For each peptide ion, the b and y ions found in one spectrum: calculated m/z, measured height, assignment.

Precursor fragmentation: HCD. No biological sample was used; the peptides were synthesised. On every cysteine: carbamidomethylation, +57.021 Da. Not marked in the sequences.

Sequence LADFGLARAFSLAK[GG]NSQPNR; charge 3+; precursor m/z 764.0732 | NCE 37
175.119=220[y1] 185.128=370[b2] 300.155=420[b3] 386.215=480[y3] 479.247=60[y7^2] 504.245=70[b5] 514.273=140[y4] 575.306=80[b11^2] 601.305=310[y5] 715.348=540[y6]
837.445=260[y14^2] 893.987=150[y15^2] 922.498=820[y16^2] 957.486=230[y7] 996.032=970[y17^2] 1028.523=290[y8] 1053.546=1000[y18^2] 1089.064=580[y19^2] 1149.605=200[b11] 1228.639=80[y10]
1262.689=80[b12] 1333.726=120[b13]

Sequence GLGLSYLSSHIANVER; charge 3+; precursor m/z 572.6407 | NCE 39
171.113=1000[b2] 175.119=510[y1] 228.134=730[b3] 304.162=100[y2] 341.218=10[b4] 403.230=40[y3] 419.730=280[y7^2] 463.246=90[y8^2] 506.762=150[y9^2] 517.273=150[y4]
563.304=120[y10^2] 588.310=640[y5] 644.836=60[y11^2] 688.352=80[y12^2] 701.394=420[y6] 773.405=30[y14^2] 838.453=230[y7] 925.485=220[y8] 1012.517=540[y9] 1125.601=210[y10]
1288.664=40[y11] 1375.696=20[y12]

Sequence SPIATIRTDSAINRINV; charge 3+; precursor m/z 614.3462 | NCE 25
118.086=10[y1] 185.092=220[b2] 232.129=30[y2] 298.176=170[b3] 364.724=20[y6^2] 369.213=110[b4] 370.227=30[b7^2] 470.261=20[b5] 478.264=40[b9^2] 521.780=30[b10^2]
557.299=30[b11^2] 615.357=80[y5] 629.847=50[y11^2] 686.389=120[y12^2] 728.441=50[y6] 736.913=470[y13^2] 748.913=10[b14^2] 772.431=1000[y14^2] 799.478=20[y7] 805.455=30[b15^2]
828.973=490[y15^2] 862.476=20[b16^2] 877.500=20[y16^2] 886.510=30[y8] 1113.590=20[b11]

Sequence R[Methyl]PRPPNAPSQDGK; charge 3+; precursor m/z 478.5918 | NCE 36
147.113=150[y1] 204.134=620[y2] 316.156=30[y6^2] 319.161=160[y3] 366.717=170[b6^2] 402.235=280[b7^2] 494.278=260[b9^2] 534.252=40[y5] 558.307=230[b10^2] 615.821=1000[b11^2]
631.305=120[y6] 644.331=200[b12^2]

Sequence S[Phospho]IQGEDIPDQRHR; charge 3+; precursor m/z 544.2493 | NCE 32
175.119=130[y1] 298.672=420[y4^2] 312.178=50[y2] 356.186=10[y5^2] 404.712=260[y6^2] 461.254=440[y7^2] 518.768=150[y8^2] 583.289=70[y9^2] 596.338=60[y4] 611.800=1000[y10^2]
675.829=460[y11^2] 732.371=40[y12^2] 808.417=30[y6]